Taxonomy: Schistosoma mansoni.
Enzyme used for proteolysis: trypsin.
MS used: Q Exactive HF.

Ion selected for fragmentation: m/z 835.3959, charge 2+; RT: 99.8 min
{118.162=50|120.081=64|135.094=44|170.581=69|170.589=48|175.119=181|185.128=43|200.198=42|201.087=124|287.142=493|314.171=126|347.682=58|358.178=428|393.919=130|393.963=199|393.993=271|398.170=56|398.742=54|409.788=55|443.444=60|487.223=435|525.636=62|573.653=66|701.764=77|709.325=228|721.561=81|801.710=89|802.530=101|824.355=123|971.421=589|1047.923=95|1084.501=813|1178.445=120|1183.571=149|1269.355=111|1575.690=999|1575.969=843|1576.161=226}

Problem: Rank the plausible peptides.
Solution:
1. [Acetyl]-MIAEVLFDNSFADR (0.99)

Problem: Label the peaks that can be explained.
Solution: 175.119 [y1], 709.325 [y6], 824.355 [y7], 971.421 [y8], 1084.501 [y9], 1183.571 [y10], 287.142 [b2], 358.178 [b3], 487.223 [b4], 185.128 [int. IA], 201.087 [int. AE], 314.171 [int. IAE], 120.081 [immonium F]

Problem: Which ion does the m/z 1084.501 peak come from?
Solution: Ion: y9. m/z: 1084.501. Corresponds to the last 9 residues (LFDNSFADR), charge 1+.

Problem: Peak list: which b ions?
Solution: b2, b3 and b4.

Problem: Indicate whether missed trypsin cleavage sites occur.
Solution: Missed sites: 0.

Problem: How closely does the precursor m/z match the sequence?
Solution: Calculated m/z 835.3982 implies an error of -2.7 ppm.